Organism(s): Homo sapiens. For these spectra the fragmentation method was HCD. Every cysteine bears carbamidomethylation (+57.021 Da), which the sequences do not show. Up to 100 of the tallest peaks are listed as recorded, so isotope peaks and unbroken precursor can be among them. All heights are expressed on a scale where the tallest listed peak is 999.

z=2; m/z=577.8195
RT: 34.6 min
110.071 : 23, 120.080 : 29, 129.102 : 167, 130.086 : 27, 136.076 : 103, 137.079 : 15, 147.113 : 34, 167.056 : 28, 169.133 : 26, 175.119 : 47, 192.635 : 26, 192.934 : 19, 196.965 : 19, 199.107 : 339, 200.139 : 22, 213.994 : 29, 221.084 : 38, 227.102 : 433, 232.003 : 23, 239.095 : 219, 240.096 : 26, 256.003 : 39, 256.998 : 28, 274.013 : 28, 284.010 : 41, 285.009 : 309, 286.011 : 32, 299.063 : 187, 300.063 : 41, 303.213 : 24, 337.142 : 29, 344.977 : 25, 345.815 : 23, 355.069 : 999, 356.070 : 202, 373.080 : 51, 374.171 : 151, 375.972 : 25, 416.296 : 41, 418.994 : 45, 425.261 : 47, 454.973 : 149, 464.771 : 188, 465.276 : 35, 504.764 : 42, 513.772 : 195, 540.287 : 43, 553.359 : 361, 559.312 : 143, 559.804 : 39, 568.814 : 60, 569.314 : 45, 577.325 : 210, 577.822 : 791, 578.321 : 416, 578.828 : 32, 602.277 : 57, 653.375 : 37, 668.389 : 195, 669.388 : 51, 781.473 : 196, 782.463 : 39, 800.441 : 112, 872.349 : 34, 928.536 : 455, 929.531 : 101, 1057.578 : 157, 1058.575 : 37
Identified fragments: 147.113 is y1 | 303.213 is y2 | 416.296 is y3 | 553.359 is y4 | 668.389 is y5 | 781.473 is y6 | 928.536 is y7 | 464.771 is y7^2+ | 1057.578 is y8 | 227.102 is b2 | 374.171 is b3 | 602.277 is b5 | 504.764 is b8^2+ | 129.102 is y1-H2O | 130.086 is y1-NH3 | 199.107 is a2 | 568.814 is parent-H2O^2+ | 577.822 is parent^2+ | 110.071 is H immonium | 120.080 is F immonium | 465.276 is y7^2+ iso1 | 569.314 is parent-H2O^2+ iso1 | 578.321 is parent^2+ iso1 | 578.828 is parent^2+ iso2 | 669.388 is y5 iso1 | 1058.575 is y8 iso1
Sequence: PEFLDHIRK (0.99)
Mods: none; Monoisotopic mass: 1153.6244 Da; Matched intensity: 53%; Protein's organism: Homo sapiens; Stretches of unproven order: none